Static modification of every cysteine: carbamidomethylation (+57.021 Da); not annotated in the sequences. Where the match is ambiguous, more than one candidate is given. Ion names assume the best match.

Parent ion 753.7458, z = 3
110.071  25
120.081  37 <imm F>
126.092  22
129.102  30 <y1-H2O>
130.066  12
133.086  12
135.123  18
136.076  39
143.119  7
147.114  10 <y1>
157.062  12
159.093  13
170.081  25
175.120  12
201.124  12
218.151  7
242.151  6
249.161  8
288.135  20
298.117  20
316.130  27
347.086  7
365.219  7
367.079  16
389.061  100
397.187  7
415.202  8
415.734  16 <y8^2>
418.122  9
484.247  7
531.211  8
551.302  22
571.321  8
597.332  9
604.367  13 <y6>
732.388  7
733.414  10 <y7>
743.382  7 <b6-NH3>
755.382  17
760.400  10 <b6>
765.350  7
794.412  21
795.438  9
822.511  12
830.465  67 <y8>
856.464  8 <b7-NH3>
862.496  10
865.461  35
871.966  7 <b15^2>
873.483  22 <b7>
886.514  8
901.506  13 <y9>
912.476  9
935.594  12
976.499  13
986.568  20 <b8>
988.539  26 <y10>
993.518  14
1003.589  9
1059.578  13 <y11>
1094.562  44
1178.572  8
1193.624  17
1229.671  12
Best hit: FKEIQNLIK(mal)ASAPESGLLSK
ID confidence: 0.99
Next best: none close
Molecular formula: C101H167N25O33; Explained intensity: 29%; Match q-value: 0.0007; From protein: Isochorismatase domain-containing protein 1 (Isoc1, Q91V64); Order not fixed by the main ion series: F1-N6, G16-S19

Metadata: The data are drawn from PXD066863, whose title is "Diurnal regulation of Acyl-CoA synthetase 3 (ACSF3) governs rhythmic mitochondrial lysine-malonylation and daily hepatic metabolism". Biological source: Mus musculus. Liver extracts in 8 M urea with inhibitors, mixed with heavy SILAC reference, reduced, alkylated, LysC/trypsin digested, HLB desalted; anti-malonyl-lysine immunoaffinity enrichment; nanoLC C18 90-min gradient on Orbitrap Exploris 480. Recorded for this sample: material: liver; genotype: Acsf3 knockdown (sh-Acsf3); time: 21 hour; extract: anti-malonyl-lysine antibody enrichment; spike-in: heavy SILAC liver reference mix. The digest was prepared with trypsin. Tandem mass spectra were obtained on Orbitrap Exploris 480 by means of HCD fragmentation.